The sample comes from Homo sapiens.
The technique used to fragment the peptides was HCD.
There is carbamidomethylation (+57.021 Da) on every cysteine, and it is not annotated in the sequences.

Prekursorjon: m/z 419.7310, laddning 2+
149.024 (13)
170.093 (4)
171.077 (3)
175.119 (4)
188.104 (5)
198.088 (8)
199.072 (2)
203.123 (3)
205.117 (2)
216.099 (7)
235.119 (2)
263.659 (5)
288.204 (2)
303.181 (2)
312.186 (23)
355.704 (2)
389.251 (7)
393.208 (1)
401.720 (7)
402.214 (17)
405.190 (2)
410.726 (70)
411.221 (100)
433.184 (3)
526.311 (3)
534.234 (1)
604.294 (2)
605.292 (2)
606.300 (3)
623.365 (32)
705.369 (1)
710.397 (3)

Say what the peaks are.
175.12 y1+, 188.10 a2+, 198.09 b2-H2O+, 199.07 b2-NH3+, 216.10 b2+, 235.12 internal-PH, 263.66 y4++, 288.20 y2+, 303.18 y5-H2O++, 312.19 y5++, 355.70 y6++, 389.25 y3+, 410.73 prec-H2O++, 411.22 prec-NH3++, 433.18 b4-NH3+, 526.31 y4+, 534.23 b5-NH3+, 623.37 y5+, 710.40 y6+

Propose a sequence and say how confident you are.
QSPHTLR (almost certain)